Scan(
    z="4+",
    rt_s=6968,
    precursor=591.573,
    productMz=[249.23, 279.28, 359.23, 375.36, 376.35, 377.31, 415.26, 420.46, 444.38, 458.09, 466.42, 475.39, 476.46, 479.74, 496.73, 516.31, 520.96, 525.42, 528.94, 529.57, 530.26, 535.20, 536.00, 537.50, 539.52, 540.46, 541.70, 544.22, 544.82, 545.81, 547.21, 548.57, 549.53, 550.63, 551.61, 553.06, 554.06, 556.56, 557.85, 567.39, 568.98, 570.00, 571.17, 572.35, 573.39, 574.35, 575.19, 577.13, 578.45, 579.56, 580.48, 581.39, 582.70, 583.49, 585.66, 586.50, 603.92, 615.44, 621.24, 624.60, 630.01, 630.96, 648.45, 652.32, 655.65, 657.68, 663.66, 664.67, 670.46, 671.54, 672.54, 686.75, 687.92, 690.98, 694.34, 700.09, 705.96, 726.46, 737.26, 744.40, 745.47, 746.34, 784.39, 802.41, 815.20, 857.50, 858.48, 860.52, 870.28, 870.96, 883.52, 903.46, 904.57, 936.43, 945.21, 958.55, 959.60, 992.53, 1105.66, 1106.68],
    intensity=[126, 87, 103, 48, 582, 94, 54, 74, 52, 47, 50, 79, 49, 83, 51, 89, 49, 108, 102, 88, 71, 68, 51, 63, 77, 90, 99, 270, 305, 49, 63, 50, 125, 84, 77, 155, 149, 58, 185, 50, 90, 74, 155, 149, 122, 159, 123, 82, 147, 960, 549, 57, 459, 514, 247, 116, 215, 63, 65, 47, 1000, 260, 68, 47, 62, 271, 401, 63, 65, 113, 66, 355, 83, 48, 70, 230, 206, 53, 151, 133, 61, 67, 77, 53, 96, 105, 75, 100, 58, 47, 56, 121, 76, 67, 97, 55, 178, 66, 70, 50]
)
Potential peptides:
1. FTPSPVDFTITPETLQNVK[TMT6plex] (99%)
Monoisotopic mass: 2362.2623 Da | Share of listed intensity explained: 30% | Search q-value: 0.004 | Source protein: Vacuolar protein sorting-associated protein 26C (VPS26C, O14972) | Position in protein: 150-168 | Species: Homo sapiens | Observed mass: 2362.263 Da | Residues the ladder does not order: F1-T2, P3-P5, V6-D7, P12-N17
Fragment ions: 630.01 y9++, 579.56 y8++, 376.35 y1, 686.75 y10++, 603.92 b11++, 737.26 y11++, 744.40 b7, 249.23 b2, 359.23 y1-NH3 or y4++, 945.21 b17++, 377.31 y1 M+1, 475.39 y2, 530.26 b5, 1105.66 b10, 992.53 b9, 745.47 b7 M+1, 1106.68 b10 M+1

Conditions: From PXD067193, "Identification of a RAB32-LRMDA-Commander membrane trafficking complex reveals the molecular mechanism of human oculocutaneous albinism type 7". The specimen is from Homo sapiens. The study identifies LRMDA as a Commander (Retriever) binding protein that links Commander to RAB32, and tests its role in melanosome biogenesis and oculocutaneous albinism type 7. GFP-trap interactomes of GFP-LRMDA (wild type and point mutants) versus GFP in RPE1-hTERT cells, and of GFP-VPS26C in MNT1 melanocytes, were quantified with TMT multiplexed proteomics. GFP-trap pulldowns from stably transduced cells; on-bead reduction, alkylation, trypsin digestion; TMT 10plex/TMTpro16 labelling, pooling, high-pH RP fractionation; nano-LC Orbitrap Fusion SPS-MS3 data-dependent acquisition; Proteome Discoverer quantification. The sample: material: GFP-trap pulldown from cultured cells; treatment: GFP-trap pull-down; method: TMT 10plex, high-pH fractionated, SPS-MS3, Proteome Discoverer result file. The proteins had been digested by trypsin. These are CID spectra. Fragment tolerance: 0.5 m/z.